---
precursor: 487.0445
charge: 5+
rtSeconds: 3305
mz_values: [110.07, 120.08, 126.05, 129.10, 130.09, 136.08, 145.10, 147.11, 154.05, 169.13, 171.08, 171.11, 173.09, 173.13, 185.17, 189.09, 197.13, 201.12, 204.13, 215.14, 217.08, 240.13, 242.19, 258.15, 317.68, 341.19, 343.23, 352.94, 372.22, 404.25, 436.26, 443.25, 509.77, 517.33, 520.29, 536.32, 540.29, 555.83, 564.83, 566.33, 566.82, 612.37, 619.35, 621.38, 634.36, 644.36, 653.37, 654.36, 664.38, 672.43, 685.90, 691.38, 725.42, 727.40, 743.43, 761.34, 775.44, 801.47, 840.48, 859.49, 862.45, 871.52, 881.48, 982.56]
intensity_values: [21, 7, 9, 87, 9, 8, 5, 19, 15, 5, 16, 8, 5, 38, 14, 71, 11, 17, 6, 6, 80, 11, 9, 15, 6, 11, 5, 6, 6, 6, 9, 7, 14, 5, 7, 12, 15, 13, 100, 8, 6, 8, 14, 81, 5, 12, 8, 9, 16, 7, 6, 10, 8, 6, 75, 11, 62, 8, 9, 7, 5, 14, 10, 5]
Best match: NTTYHQMNNPVIHDLLAQHGK
Match confidence: strong, 90%
Molecular formula: C105H163N33O32S | Theoretical neutral mass: 2430.1863 Da | Precursor neutral mass: 2430.186 Da
Assigned peaks: 110.07 (imm. H), 129.10 (y1-H2O), 130.09 (y1-NH3), 136.08 (imm. Y), 147.11 (y1), 204.13 (y2), 341.19 (y3), 443.25 (y12 3+), 509.77 (y9 2+), 540.29 (y5), 653.37 (y6), 664.38 (y12 2+), 881.48 (y8)
Probably co-isolated: SEIGSLKPEIGSLK (3+), giving 217.08 (b2), 404.25 (y4), 517.33 (y5), 743.43 (y7), 871.52 (y8)

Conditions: For digestion, trypsin was used. Spectra were recorded on Orbitrap Exploris 480 using HCD fragmentation.